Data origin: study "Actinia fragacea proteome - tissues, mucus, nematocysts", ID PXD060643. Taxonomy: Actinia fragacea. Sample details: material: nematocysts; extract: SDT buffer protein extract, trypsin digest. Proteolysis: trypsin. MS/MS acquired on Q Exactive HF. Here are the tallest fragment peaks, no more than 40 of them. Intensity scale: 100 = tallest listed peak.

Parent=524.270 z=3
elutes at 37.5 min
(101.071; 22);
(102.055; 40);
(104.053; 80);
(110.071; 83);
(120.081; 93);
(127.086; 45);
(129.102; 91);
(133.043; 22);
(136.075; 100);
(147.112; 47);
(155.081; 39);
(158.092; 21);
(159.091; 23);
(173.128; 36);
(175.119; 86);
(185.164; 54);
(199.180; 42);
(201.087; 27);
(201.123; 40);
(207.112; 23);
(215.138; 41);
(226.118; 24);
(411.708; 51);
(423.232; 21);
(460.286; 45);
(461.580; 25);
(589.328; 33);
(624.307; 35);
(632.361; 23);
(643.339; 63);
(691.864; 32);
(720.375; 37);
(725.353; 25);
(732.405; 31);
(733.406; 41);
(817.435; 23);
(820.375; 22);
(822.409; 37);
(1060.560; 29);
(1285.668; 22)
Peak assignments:
- 175.119: y(1) +R
- 460.286: y(4) +SVV
- 589.328: y(5) +E
- 817.435: y(7) +DL
- 1060.560: y(9) +DK
- 1285.668: y(11) +PQ
- 643.339: y(11) 2+
- 691.864: y(12) 2+ +P
- 461.580: y(12) 3+
- 720.375: y(13) 2+ +G
- 158.092: y(1)-NH3
- 101.071: Imm-Q
- 102.055: Imm-E
- 104.053: Imm-M
What it could be:
1. MGPPQDKDLESVVR: confident, 99%
Mods: none | Molecular formula: C66H111N19O23S | Share of listed intensity explained: 33% | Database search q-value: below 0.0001 | Stretches of unproven order: P4-Q5, D6-K7, D8-L9, S11-V13